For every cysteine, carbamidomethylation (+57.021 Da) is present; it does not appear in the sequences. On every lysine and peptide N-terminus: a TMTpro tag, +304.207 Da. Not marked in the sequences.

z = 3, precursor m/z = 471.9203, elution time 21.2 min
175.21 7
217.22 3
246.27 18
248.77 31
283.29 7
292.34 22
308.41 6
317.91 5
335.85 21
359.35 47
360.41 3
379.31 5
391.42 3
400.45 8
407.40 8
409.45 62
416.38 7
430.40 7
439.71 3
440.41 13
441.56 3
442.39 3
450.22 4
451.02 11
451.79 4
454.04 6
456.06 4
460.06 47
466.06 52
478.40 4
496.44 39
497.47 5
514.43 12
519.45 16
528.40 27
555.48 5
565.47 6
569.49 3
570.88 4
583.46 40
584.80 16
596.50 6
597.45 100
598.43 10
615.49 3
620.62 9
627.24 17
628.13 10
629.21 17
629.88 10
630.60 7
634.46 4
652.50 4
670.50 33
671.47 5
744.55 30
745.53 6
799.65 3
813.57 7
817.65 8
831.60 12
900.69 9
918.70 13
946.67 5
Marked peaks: 175.21 y1, 246.27 y2, 359.35 y3, 496.44 y4, 248.77 y4 2+, 583.46 y5, 292.34 y5 2+, 670.50 y6, 335.85 y6 2+, 817.65 y7, 409.45 y7 2+, 946.67 y8, 597.45 b2, 744.55 b3, 831.60 b4, 416.38 b4 2+, 918.70 b5, 460.06 b5 2+, 528.40 b6 2+, 584.80 b7 2+, 620.62 b8 2+, 565.47 y5-H2O, 652.50 y6-H2O, 813.57 b4-H2O, 407.40 b4-H2O 2+, 451.02 b5-H2O 2+, 519.45 b6-H2O 2+, 440.41 a1, 569.49 a2, 466.06 p-H2O 3+, 360.41 y3 M+1, 497.47 y4 M+1, 598.43 b2 M+1, 671.47 y6 M+1, 745.53 b3 M+1
Peptide: YEFSSHIAR (99%)
Theoretical neutral mass: 1412.7373 Da
Mass error: +1.2 ppm
Explained intensity: 80%
Cleavages seen: 8 of 8
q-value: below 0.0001
From protein: Zinc finger protein Aiolos (IKZF3, Q9UKT9)
Taxon: Homo sapiens
Measured neutral mass: 1412.739 Da
Stretches of unproven order: none

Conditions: The specimen is from Homo sapiens. Sample details: strain: Ramos; material: cells. Enzymatic digestion was performed using trypsin. The data were collected using CID fragmentation. Fragment masses are of low resolution, good to about 0.5 m/z.